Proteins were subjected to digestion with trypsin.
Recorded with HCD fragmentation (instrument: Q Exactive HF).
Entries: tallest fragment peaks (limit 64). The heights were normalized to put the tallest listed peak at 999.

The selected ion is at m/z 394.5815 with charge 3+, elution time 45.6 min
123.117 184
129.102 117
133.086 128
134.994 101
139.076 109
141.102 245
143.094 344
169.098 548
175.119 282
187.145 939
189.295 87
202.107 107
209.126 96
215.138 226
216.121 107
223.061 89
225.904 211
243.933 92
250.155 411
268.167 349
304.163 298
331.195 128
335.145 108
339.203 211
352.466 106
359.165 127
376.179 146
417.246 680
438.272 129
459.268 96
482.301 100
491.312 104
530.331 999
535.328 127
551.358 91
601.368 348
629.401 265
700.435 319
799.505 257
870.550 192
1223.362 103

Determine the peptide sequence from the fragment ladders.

The precursor at m/z 394.5815 with charge 3+ has a neutral mass of 1180.723 Da.

Stepping through the y ions from the C-terminus, beginning from water plus a proton (19.018):
y1 175.119: +156.101 = R
y2 304.163: +129.044 = E
y3 417.246: +113.083 = L/I
y4 530.331: +113.085 = L/I
y5 629.401: +99.070 = V
y6 700.435: +71.034 = A
y7 799.505: +99.070 = V
y8 870.550: +71.045 = A
Remaining mass between the last y ion and MH+: 311.18 = an unassigned stretch

b series, reading in from the N-terminus, initial value a proton (1.007):
b2 215.138: +214.131 = a gap consistent with L/I + T
b(n) 482.301: +267.163 = an unassigned stretch

Given the precursor mass, the b ion at 215.138 and the y ion at 870.550 break bonds that are 97.05 apart: P

Sequence with mass gaps: [214.131 Da]PAVAVLLER. Any L could be I.

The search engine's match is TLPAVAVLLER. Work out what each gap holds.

- TL: calculated 214.132, observed 214.131
Total: 1180.718 Da calculated, 1180.723 Da from the precursor.

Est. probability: 99%
Marked peaks: y1 at 175.12 | y2 at 304.16 | y3 at 417.25 | y3^2 at 209.13 | y4 at 530.33 | y5 at 629.40 | y6 at 700.44 | y7 at 799.51 | y8 at 870.55 | b2 at 215.14 | b5 at 482.30 | b6-H2O at 535.33 | a2 at 187.15 | internal PA-CO at 141.10 | internal PA at 169.10 | internal PAV at 268.17 | internal PAVA at 339.20 | internal PAVAV at 438.27 | internal PAVAVL at 551.36